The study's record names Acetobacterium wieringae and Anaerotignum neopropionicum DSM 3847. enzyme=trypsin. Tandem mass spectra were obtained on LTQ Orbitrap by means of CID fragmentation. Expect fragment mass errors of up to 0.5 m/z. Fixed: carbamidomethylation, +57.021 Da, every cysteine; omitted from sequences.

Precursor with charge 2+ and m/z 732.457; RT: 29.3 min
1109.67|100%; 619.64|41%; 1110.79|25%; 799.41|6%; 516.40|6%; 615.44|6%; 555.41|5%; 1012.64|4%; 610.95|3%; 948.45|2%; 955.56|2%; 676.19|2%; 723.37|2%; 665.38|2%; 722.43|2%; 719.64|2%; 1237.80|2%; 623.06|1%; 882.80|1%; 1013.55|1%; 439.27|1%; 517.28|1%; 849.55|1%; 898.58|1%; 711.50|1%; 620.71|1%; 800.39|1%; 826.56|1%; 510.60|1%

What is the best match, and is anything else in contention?
ILKPGGVAIVGGGLGR
Confidence in the match: almost certain

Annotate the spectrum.
- y6, 516.40
- y6 M+1, 517.28
- y13(2+), 555.41
- y7, 615.44
- y14(2+), 619.64
- y15(2+), 676.19
- y9, 799.41
- y9 M+1, 800.39
- b9, 849.55
- y11, 955.56
- y12, 1012.64
- y12 M+1, 1013.55
- y13, 1109.67
- y13 M+1, 1110.79